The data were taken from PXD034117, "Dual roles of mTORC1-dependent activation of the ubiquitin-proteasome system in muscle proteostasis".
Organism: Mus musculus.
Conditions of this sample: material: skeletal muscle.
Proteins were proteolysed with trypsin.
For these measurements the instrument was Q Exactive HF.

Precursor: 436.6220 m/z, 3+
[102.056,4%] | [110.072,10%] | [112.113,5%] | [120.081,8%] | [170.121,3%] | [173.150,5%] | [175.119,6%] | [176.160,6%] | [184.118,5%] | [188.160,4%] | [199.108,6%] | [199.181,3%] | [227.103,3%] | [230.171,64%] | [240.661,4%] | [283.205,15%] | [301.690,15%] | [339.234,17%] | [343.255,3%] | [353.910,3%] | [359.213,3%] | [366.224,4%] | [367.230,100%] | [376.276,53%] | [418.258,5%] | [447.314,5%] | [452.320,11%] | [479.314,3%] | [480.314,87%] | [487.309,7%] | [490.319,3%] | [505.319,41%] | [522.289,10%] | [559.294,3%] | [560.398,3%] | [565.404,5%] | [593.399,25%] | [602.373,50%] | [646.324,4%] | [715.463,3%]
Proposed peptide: [TMT6plex]-HLILPEK[TMT6plex], probability 99%
Mods: a TMT 6/10/11-plex tag on the N-terminus and a TMT 6/10/11-plex tag on K7
Formula: C56[13C]8H108N12[15N]2O14
Explained intensity: 83%
Source protein: U5 small nuclear ribonucleoprotein 200 kDa helicase (Snrnp200, Q6P4T2)
Protein positions: 1288-1294
Order not fixed by the main ion series: none
Fragment annotation: {"b1": 367.230, "b2": 480.314, "whole tag": 230.171, "y1": 376.276, "y3": 602.373, "y2": 505.319, "b3": 593.399, "a1": 339.234, "y3 2+": 301.690, "a2": 452.320, "imm. H": 110.072, "y2-H2O": 487.309, "internal PE-CO": 199.108, "a3": 565.404, "b1 2+": 184.118, "b2 2+": 240.661, "imm. E": 102.056, "y4": 715.463, "internal PE": 227.103}